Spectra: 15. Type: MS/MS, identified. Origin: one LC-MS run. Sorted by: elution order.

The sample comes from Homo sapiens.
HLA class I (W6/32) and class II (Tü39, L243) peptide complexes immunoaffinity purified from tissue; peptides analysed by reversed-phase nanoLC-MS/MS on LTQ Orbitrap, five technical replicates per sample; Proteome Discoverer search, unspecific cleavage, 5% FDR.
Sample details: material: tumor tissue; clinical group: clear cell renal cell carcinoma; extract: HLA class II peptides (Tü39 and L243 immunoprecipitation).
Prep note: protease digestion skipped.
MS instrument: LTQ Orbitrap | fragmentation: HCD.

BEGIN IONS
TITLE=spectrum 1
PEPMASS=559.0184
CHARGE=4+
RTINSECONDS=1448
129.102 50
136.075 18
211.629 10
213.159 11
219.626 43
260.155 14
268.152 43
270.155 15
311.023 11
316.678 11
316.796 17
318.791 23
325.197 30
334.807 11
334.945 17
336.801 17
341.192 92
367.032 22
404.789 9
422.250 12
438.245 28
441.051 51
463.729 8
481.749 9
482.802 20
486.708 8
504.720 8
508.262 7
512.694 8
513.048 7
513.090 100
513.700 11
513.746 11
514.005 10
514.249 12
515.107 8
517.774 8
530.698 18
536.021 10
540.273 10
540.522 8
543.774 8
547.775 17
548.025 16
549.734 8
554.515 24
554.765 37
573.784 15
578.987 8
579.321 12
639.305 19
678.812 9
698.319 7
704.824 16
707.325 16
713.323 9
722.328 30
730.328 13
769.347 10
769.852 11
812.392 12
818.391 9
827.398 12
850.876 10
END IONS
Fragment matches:
m/z 573.784: y8²⁺
m/z 639.305: y9²⁺ +M
m/z 704.824: y10²⁺ +M
m/z 769.347: y11²⁺ +E
m/z 850.876: y12²⁺ +Y
m/z 554.515: precursor-H2O⁴⁺
m/z 554.765: precursor-NH3⁴⁺
m/z 136.075: immonium Y
m/z 769.852: y11²⁺ 13C
Possible identities: {"EFKKYEMMKEHERREY": 0.90}
Mass error: -0.5 ppm
Intensity explained: 14%
Cleavages seen: 5 of 15
Protein match: Nucleobindin-2 (NUCB2, P80303)
Order taken from the database: E1-K4, K9-Y16

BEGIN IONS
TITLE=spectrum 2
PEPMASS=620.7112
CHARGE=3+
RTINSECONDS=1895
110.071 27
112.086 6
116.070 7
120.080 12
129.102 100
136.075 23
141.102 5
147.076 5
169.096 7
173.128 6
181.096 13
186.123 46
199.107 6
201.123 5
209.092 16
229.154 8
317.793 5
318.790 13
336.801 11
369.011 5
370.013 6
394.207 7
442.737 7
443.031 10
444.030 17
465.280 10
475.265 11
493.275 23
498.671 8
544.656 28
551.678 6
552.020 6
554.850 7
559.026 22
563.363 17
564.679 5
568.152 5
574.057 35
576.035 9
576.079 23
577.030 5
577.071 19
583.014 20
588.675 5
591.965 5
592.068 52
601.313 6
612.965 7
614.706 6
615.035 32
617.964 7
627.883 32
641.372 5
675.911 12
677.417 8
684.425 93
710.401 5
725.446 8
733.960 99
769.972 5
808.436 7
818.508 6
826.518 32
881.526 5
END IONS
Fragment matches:
m/z 229.154: y2 +PL
m/z 563.363: y10²⁺
m/z 627.883: y11²⁺ +E
m/z 684.425: y12²⁺ +I
m/z 733.960: y13²⁺ +V
m/z 826.518: y15²⁺ +GK
m/z 209.092: b2 +(pyro)-QP
m/z 394.207: b4 +GK
m/z 493.275: b5 +V
m/z 881.526: y8-NH3
m/z 554.850: y10-NH3²⁺
m/z 675.911: y12-NH3²⁺
m/z 725.446: y13-NH3²⁺
m/z 475.265: b5-H2O
m/z 181.096: a2
m/z 465.280: a5
m/z 614.706: precursor-H2O³⁺
m/z 615.035: precursor-NH3³⁺
m/z 112.086: immonium R-NH3
Possible identities: {"(pyro)-QPGKVIEVKAKRRTGPL": 0.90}
Mass error: +0.7 ppm
Intensity explained: 41%
Cleavages seen: 6 of 16
Protein match: Ester hydrolase C11orf54 (C11orf54, Q9H0W9)
Order taken from the database: Q1-P2, G3-K4, V8-G15, P16-L17

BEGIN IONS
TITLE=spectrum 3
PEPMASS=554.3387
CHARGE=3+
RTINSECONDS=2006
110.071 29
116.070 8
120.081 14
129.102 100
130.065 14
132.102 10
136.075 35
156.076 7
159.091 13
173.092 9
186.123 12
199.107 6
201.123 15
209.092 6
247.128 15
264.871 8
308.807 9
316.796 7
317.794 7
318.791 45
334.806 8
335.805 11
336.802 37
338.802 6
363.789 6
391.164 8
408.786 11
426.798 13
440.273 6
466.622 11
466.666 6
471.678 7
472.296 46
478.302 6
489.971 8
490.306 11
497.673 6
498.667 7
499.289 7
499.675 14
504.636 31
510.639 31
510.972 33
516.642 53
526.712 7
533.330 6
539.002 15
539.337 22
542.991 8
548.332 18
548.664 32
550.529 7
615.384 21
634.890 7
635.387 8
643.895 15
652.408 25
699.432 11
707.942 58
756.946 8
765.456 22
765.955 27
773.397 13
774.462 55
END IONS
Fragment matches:
m/z 132.102: y1 +L
m/z 247.128: y2 +D
m/z 615.384: b9²⁺
m/z 643.895: b10²⁺ +G
m/z 707.942: b11²⁺ +K
m/z 765.456: b12²⁺ +D
m/z 634.890: b10-H2O²⁺
m/z 635.387: b10-NH3²⁺
m/z 699.432: b11-NH3²⁺
m/z 756.946: b12-NH3²⁺
m/z 548.332: precursor-H2O³⁺
m/z 548.664: precursor-NH3³⁺
m/z 136.075: immonium Y
m/z 159.091: immonium W
m/z 765.955: b12²⁺ 13C
Possible identities: {"KVRVWRYLKGKDL": 0.90}
Mass error: +0.4 ppm
Intensity explained: 26%
Cleavages seen: 4 of 12
Protein match: Agrin (AGRN, O00468)
Order taken from the database: K1-K9

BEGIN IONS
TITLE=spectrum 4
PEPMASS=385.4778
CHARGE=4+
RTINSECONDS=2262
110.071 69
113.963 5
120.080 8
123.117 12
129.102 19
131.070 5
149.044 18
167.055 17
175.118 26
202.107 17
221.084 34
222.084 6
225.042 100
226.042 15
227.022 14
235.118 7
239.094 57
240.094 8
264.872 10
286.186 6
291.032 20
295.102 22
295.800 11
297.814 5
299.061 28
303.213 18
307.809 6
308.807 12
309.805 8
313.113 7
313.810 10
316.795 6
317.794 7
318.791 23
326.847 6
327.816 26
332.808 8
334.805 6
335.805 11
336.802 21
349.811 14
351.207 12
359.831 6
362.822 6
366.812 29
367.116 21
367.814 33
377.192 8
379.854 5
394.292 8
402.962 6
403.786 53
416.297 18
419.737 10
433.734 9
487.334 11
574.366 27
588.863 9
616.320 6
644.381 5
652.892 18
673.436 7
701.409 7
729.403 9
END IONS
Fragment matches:
m/z 175.118: y1 +R
m/z 303.213: y2 +K
m/z 416.297: y3 +L
m/z 487.334: y4 +A
m/z 574.366: y5 +S
m/z 673.436: y6 +V
m/z 588.863: y10²⁺
m/z 652.892: y11²⁺ +Q
m/z 235.118: b2 +HP
m/z 377.192: b6²⁺
m/z 433.734: b7²⁺ +I
m/z 286.186: y2-NH3
m/z 644.381: y11-NH3²⁺
m/z 616.320: int(PQFRS)
m/z 729.403: int(PQFRSI)
m/z 110.071: immonium H
m/z 120.080: immonium F
Possible identities: {"HPQFRSIVSALKR": 0.99}
Mass error: -1.3 ppm
Intensity explained: 25%
Cleavages seen: 9 of 12
Protein match: Complement C5 (C5, P01031)
Order taken from the database: H1-P2, F4-S6

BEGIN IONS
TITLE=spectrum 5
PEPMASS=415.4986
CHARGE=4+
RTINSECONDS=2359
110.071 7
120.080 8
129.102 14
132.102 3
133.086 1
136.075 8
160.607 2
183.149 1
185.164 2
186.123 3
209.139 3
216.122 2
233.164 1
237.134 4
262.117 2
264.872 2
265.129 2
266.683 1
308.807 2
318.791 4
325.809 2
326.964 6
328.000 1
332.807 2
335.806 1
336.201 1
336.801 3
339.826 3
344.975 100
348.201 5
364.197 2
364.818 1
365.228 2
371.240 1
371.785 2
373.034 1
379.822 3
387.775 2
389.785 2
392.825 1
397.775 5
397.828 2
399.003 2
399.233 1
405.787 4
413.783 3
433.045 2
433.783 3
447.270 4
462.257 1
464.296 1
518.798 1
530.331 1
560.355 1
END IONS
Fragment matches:
m/z 132.102: y1 +L
m/z 530.331: y5
m/z 399.233: y10³⁺
m/z 365.228: b3 +KVH
m/z 464.296: b4 +V
m/z 348.201: b3-NH3
m/z 447.270: b4-NH3
m/z 560.355: b5-NH3
m/z 110.071: immonium H
m/z 120.080: immonium F
m/z 136.075: immonium Y
Possible identities: {"KVHVIFNYKGKNVL": 0.90}
Mass error: -0.9 ppm
Intensity explained: 16%
Cleavages seen: 4 of 13
Protein match: Calreticulin (CALR, P27797)
Order taken from the database: K1-H3, I5-K9, G10-V13

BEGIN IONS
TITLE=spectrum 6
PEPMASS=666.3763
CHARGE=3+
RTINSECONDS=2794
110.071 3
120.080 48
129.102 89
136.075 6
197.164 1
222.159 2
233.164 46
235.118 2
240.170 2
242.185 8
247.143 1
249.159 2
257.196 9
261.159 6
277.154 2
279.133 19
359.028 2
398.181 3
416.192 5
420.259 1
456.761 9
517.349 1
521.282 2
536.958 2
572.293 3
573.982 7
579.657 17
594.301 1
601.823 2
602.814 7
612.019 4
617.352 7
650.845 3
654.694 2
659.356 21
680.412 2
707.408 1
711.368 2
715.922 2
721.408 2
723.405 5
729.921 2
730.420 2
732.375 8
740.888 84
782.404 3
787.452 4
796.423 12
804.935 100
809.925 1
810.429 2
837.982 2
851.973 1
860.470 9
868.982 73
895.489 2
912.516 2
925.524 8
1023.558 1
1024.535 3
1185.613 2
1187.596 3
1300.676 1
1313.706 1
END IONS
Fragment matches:
m/z 279.133: y2 +PY
m/z 416.192: y3 +H
m/z 572.293: y4 +R
m/z 912.516: y7 +IAR
m/z 456.761: y7²⁺
m/z 521.282: y8²⁺ +E
m/z 602.814: y9²⁺ +Y
m/z 659.356: y10²⁺ +L
m/z 740.888: y11²⁺ +Y
m/z 804.935: y12²⁺ +K
m/z 536.958: y12³⁺
m/z 868.982: y13²⁺ +K
m/z 579.657: y13³⁺
m/z 925.524: y14²⁺ +L
m/z 617.352: y14³⁺
m/z 261.159: b2 +FL
m/z 517.349: b4 +KK
m/z 680.412: b5 +Y
m/z 398.181: y3-H2O
m/z 711.368: y5-NH3
m/z 782.404: y6-NH3
m/z 895.489: y7-NH3
m/z 1024.535: y8-NH3
m/z 1187.596: y9-NH3
m/z 594.301: y9-NH3²⁺
m/z 1300.676: y10-NH3
m/z 650.845: y10-NH3²⁺
m/z 732.375: y11-NH3²⁺
m/z 796.423: y12-NH3²⁺
m/z 860.470: y13-NH3²⁺
m/z 233.164: a2
m/z 235.118: int(HP)
m/z 242.185: int(LK)
m/z 249.159: int(YL-CO)
m/z 257.196: int(KK)
m/z 277.154: int(YL)
m/z 420.259: int(KKY)
m/z 110.071: immonium H
m/z 120.080: immonium F
m/z 136.075: immonium Y
Possible identities: {"FLKKYLYEIARRHPY": 0.99}
Mass error: +1.2 ppm
Intensity explained: 79%
Cleavages seen: 11 of 14
Protein match: Albumin (ALB, P02768)
Order taken from the database: I9-R11, P14-Y15

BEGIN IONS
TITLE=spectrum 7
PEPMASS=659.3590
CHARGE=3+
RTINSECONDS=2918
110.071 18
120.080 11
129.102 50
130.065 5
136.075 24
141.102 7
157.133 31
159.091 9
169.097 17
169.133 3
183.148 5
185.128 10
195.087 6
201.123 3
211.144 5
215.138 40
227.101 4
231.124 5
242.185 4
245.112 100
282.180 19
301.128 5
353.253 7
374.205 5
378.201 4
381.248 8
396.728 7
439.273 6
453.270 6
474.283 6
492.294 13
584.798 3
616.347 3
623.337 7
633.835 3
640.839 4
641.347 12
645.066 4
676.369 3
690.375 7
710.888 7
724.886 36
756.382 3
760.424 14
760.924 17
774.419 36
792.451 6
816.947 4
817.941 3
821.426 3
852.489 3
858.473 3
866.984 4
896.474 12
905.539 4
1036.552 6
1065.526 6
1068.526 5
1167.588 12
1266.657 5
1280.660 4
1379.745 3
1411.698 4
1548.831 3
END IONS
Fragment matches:
m/z 245.112: y2 +PE
m/z 1065.526: y9
m/z 1280.660: y11 +SK
m/z 640.839: y11²⁺
m/z 1411.698: y12 +M
m/z 896.474: y16²⁺
m/z 185.128: b2 +AL
m/z 282.180: b3 +P
m/z 816.947: b15²⁺
m/z 227.101: y2-H2O
m/z 157.133: a2
m/z 381.248: int(PALV)
m/z 110.071: immonium H
Possible identities: {"ALPALVMSKGHRIEEVPE": 0.90}
Mass error: -0.5 ppm
Intensity explained: 32%
Cleavages seen: 7 of 17
Protein match: Large ribosomal subunit protein uL4 (RPL4, P36578)
Order taken from the database: A1-L2, A4-V6, S8-K9, G10-E15, P17-E18

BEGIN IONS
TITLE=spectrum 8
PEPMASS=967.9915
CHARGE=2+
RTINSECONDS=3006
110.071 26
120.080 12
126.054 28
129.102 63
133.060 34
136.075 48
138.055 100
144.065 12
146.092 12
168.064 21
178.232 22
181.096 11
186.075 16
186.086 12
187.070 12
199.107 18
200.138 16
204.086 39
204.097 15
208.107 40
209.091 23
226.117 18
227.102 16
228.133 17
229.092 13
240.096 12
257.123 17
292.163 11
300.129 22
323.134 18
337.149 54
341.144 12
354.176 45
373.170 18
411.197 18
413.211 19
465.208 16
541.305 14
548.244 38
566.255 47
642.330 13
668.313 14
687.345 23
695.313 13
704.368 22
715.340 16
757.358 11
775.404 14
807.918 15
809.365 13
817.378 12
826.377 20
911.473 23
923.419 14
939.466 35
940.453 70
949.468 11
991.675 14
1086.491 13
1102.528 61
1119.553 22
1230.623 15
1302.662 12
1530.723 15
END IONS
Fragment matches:
m/z 133.060: y1 +N
m/z 204.097: y2 +A
m/z 687.345: y7
m/z 226.117: b2 +QP
m/z 354.176: b3 +Q
m/z 186.086: y2-H2O
m/z 187.070: y2-NH3
m/z 257.123: y3-H2O
m/z 208.107: b2-H2O
m/z 209.091: b2-NH3
m/z 337.149: b3-NH3
m/z 465.208: b4-NH3
m/z 566.255: b5-NH3
m/z 826.377: b7-H2O
m/z 939.466: b8-H2O
m/z 940.453: b8-NH3
m/z 1102.528: b9-H2O
m/z 1230.623: b10-H2O
m/z 1530.723: b13-NH3
m/z 200.138: int(KA)
m/z 228.133: int(NI)
m/z 229.092: int(NN)
m/z 292.163: int(YK)
m/z 300.129: int(ANN)
m/z 413.211: int(ANNI)
m/z 120.080: immonium F
m/z 136.075: immonium Y
Possible identities: {"QPQQTFNIYKANNIAAN": 0.90}
Mass error: +2.0 ppm
Intensity explained: 49%
Cleavages seen: 5 of 16
Protein match: Stabilin-1 (STAB1, Q9NY15)
Order taken from the database: Q1-P2, Q4-K10, A11-A15

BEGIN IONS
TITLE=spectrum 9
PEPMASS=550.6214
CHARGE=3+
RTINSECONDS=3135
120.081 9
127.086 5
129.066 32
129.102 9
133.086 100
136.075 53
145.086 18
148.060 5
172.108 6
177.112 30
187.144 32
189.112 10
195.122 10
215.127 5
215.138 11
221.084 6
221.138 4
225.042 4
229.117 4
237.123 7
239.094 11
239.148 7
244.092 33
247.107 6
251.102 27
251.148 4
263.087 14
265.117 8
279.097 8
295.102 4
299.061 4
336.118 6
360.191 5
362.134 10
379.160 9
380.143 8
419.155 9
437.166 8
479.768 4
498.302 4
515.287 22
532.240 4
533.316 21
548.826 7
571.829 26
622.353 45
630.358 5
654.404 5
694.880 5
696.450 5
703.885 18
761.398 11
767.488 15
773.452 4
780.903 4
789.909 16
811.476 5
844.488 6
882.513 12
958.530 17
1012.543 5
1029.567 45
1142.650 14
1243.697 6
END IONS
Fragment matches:
m/z 148.060: y1 +E
m/z 263.087: y2 +D
m/z 773.452: y6
m/z 844.488: y7 +A
m/z 958.530: y8 +N
m/z 479.768: y8²⁺
m/z 1029.567: y9 +A
m/z 515.287: y9²⁺
m/z 1142.650: y10 +I
m/z 571.829: y10²⁺
m/z 1243.697: y11 +T
m/z 622.353: y11²⁺
m/z 703.885: y12²⁺ +Y
m/z 761.398: y13²⁺ +D
m/z 789.909: y14²⁺ +G
m/z 129.066: b2 +AG
m/z 244.092: b3 +D
m/z 1012.543: y9-NH3
m/z 694.880: y12-H2O²⁺
m/z 780.903: y14-H2O²⁺
m/z 187.144: int(TI-CO)
m/z 215.138: int(TI)
m/z 229.117: int(ID)
m/z 237.123: int(YT-CO)
m/z 247.107: int(YT-H2O)
m/z 251.102: int(DY-CO)
m/z 265.117: int(YT)
m/z 279.097: int(DY)
m/z 336.118: int(GDY)
m/z 362.134: int(DYT-H2O)
m/z 380.143: int(DYT)
m/z 437.166: int(GDYT)
m/z 136.075: immonium Y
Possible identities: {"AGDYTIANARKLIDE": 0.99}
Mass error: +0.2 ppm
Intensity explained: 60%
Cleavages seen: 11 of 14
Protein match: Protein XRP2 (RP2, O75695)
Order taken from the database: R10-I13

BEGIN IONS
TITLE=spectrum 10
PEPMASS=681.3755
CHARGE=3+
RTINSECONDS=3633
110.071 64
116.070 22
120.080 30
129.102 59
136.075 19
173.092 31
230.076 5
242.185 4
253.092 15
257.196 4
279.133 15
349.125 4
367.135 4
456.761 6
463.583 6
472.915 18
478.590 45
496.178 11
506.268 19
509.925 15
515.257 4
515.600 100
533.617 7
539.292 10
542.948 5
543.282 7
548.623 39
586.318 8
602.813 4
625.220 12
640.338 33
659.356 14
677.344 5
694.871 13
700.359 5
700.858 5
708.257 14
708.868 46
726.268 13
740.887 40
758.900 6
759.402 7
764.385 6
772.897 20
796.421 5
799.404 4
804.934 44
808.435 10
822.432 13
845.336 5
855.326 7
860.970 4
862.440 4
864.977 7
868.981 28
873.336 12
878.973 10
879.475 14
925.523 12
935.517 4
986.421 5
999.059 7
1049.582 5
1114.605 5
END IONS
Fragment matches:
m/z 116.070: y1 +P
m/z 173.092: y2 +G
m/z 640.338: b10²⁺
m/z 708.868: b11²⁺ +H
m/z 772.897: b12²⁺ +Q
m/z 822.432: b13²⁺ +V
m/z 878.973: b14²⁺ +L
m/z 935.517: b15²⁺ +L
m/z 700.359: b11-NH3²⁺
m/z 764.385: b12-NH3²⁺
m/z 110.071: immonium H
m/z 700.858: b11-NH3²⁺ 13C
m/z 879.475: b14²⁺ 13C
Possible identities: {"ERPRLWVMPNHQVLLGP": 0.90}
Mass error: +0.1 ppm
Intensity explained: 27%
Cleavages seen: 7 of 16
Protein match: Proline-rich acidic protein 1 (PRAP1, Q96NZ9)
Order taken from the database: E1-N10
Another precursor seems to contribute: HDNEETFLKKYLYEIARRHPY/4 at m/z 681.35, with b2 253.092, y2 279.133, b3 367.135, b4 496.178, b5 625.220, b6 726.268, b7 873.336, b8 986.421

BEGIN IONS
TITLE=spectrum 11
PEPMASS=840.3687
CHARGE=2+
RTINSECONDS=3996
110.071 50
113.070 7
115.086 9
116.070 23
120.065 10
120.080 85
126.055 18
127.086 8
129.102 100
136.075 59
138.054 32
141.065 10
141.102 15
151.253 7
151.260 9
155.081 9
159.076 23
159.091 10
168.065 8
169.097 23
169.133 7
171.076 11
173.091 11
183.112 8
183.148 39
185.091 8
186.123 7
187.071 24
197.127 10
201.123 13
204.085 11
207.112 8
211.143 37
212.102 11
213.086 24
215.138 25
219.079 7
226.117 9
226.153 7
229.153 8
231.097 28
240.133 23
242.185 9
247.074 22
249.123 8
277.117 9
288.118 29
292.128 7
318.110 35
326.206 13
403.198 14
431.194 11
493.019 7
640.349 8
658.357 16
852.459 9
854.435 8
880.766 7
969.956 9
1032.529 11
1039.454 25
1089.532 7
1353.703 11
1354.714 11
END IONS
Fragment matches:
m/z 120.065: y1 +T
m/z 247.074: b2 +MD
m/z 318.110: b3 +A
m/z 431.194: b4 +I
m/z 658.357: b6 +KV
m/z 1039.454: b9 +YCD
m/z 231.097: y2-H2O
m/z 288.118: y3-H2O
m/z 640.349: b6-H2O
m/z 219.079: a2
m/z 403.198: a4
m/z 120.080: immonium F
m/z 136.075: immonium Y
Possible identities: {"MDAIKVYCDFSTGET": 0.90}
Mass error: +0.6 ppm
Intensity explained: 31%
Cleavages seen: 6 of 14
Protein match: Collagen alpha-2(I) chain (COL1A2, P08123)
Order taken from the database: M1-D2, K5-V6, Y7-D9, F10-E14

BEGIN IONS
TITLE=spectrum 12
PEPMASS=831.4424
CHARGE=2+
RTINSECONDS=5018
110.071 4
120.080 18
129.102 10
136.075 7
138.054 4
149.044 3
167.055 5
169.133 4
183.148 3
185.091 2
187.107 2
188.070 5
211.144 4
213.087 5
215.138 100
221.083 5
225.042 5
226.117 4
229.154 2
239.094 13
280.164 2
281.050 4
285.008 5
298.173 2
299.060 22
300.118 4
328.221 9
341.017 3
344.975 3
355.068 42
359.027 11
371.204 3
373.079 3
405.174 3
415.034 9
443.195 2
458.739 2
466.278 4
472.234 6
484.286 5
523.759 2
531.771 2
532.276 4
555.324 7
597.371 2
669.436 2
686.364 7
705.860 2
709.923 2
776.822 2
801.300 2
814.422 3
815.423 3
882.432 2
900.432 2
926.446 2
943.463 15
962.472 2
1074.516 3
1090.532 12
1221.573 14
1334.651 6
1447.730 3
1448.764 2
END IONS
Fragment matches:
m/z 215.138: y2 +PV
m/z 328.221: y3 +L
m/z 371.204: b4
m/z 484.286: b5 +L
m/z 555.324: b6 +A
m/z 686.364: b7 +M
m/z 814.422: b8 +Q
m/z 943.463: b9 +E
m/z 472.234: b9²⁺
m/z 1090.532: b10 +F
m/z 1221.573: b11 +M
m/z 1334.651: b12 +I
m/z 1447.730: b13 +L
m/z 466.278: b5-H2O
m/z 926.446: b9-NH3
m/z 183.148: int(LP-CO)
m/z 211.144: int(LP)
m/z 405.174: int(QEF)
m/z 120.080: immonium F
m/z 815.423: b8 13C
Possible identities: {"AGNKLAMQEFMILPV": 0.99}
Mass error: +1.3 ppm
Intensity explained: 50%
Cleavages seen: 10 of 14
Order taken from the database: A1-K4, P14-V15

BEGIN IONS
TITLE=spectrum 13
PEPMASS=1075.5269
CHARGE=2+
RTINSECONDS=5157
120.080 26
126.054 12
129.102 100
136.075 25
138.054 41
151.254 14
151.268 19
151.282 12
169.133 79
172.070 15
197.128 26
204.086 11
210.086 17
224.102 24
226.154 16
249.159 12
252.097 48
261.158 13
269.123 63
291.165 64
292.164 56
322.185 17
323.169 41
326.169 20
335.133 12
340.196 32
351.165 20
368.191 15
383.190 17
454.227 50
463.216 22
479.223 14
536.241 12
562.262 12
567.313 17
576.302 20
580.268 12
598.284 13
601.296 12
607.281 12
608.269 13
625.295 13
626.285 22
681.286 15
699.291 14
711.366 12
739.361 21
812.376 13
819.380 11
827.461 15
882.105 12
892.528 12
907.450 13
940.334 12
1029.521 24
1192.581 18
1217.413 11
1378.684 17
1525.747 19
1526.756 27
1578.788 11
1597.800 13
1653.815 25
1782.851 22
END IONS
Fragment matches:
m/z 291.165: y3 +KSG
m/z 454.227: y4 +Y
m/z 567.313: y5 +L
m/z 827.461: y7 +FL
m/z 1029.521: y9 +SD
m/z 1192.581: y10 +Y
m/z 1378.684: y12 +SV
m/z 1525.747: y13 +F
m/z 1653.815: y15 +GA
m/z 1782.851: y16 +E
m/z 172.070: b2 +NG
m/z 269.123: b3 +P
m/z 368.191: b4 +V
m/z 625.295: b7 +EGA
m/z 1578.788: y14-H2O
m/z 252.097: b3-NH3
m/z 351.165: b4-NH3
m/z 479.223: b5-H2O
m/z 536.241: b6-H2O
m/z 607.281: b7-H2O
m/z 608.269: b7-NH3
m/z 340.196: a4
m/z 326.169: int(PVE)
m/z 383.190: int(GPVE)
m/z 463.216: int(SDFL)
m/z 601.296: int(PVEGAF)
m/z 120.080: immonium F
m/z 136.075: immonium Y
m/z 1526.756: y13 13C
Possible identities: {"NGPVEGAFSVYSDFLLYKSG": 0.99}
Mass error: +1.1 ppm
Intensity explained: 48%
Cleavages seen: 12 of 19
Protein match: Cathepsin B (CTSB, P07858)
Order taken from the database: N1-G2, G6-A7, S9-V10, S12-D13, F14-L15, K18-G20

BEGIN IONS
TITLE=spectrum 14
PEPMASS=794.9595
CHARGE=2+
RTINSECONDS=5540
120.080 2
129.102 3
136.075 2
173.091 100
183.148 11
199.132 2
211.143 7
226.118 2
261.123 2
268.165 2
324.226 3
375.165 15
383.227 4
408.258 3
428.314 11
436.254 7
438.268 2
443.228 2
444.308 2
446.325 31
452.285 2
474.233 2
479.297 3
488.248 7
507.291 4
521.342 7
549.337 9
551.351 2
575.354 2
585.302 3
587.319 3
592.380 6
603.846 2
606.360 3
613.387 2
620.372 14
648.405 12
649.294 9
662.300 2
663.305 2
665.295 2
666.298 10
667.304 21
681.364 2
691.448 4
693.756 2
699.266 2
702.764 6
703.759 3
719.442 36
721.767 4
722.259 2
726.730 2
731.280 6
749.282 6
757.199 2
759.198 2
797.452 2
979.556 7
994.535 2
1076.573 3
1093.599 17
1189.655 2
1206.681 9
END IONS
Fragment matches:
m/z 173.091: y2 +PG
m/z 383.227: y4 +PL
m/z 507.291: b6
m/z 620.372: b7 +I
m/z 719.442: b8 +V
m/z 979.556: b10 +PY
m/z 1093.599: b11 +N
m/z 1206.681: b12 +L
m/z 268.165: y3-H2O
m/z 1076.573: b11-NH3
m/z 1189.655: b12-NH3
m/z 479.297: a6
m/z 592.380: a7
m/z 691.448: a8
m/z 183.148: int(PL-CO)
m/z 211.143: int(PL)
m/z 226.118: int(PAG)
m/z 261.123: int(PY)
m/z 324.226: int(PLI)
m/z 375.165: int(PYN)
m/z 436.254: int(PAGPL)
m/z 438.268: int(NLPL)
m/z 474.233: int(VPYN)
m/z 488.248: int(PYNL)
m/z 549.337: int(PAGPLI)
m/z 585.302: int(PYNLP)
m/z 136.075: immonium Y
Possible identities: {"APAGPLIVPYNLPLPG": 0.90}
Mass error: +1.2 ppm
Intensity explained: 61%
Cleavages seen: 7 of 15
Protein match: Galectin-3 (LGALS3, P17931)
Order taken from the database: A1-L6, P9-Y10, P13-L14, P15-G16

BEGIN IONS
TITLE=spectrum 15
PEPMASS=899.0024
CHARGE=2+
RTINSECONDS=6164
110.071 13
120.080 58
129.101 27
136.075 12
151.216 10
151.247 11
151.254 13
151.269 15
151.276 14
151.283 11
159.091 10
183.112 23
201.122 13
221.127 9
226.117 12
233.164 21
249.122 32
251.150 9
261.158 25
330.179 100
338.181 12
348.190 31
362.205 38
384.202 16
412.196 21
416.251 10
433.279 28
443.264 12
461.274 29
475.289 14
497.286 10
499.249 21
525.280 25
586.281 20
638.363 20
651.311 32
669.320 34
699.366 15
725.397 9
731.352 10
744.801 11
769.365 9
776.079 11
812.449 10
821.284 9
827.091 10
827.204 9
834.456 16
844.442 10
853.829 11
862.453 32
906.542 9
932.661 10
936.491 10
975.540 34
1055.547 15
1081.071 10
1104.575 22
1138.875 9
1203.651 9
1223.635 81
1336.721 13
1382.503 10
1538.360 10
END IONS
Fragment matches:
m/z 499.249: y4
m/z 586.281: y5 +S
m/z 699.366: y6 +L
m/z 812.449: y7 +I
m/z 1055.547: y9 +GW
m/z 1223.635: y11 +PA
m/z 1336.721: y12 +L
m/z 201.122: b2 +VT
m/z 348.190: b3 +F
m/z 461.274: b4 +L
m/z 183.112: b2-H2O
m/z 330.179: b3-H2O
m/z 443.264: b4-H2O
m/z 433.279: a4
m/z 226.117: int(PAG)
m/z 338.181: int(LSH)
m/z 362.205: int(TFL)
m/z 412.196: int(PAGW)
m/z 475.289: int(TFLL)
m/z 525.280: int(PAGWI)
m/z 638.363: int(PAGWIL)
m/z 110.071: immonium H
m/z 120.080: immonium F
m/z 159.091: immonium W
Possible identities: {"VTFLLPAGWILSHLET": 0.99}
Mass error: +1.7 ppm
Intensity explained: 52%
Cleavages seen: 9 of 15
Protein match: Cytochrome c oxidase subunit 8A, mitochondrial (COX8A, P10176)
Order taken from the database: V1-T2, P6-A7, G8-W9, H13-T16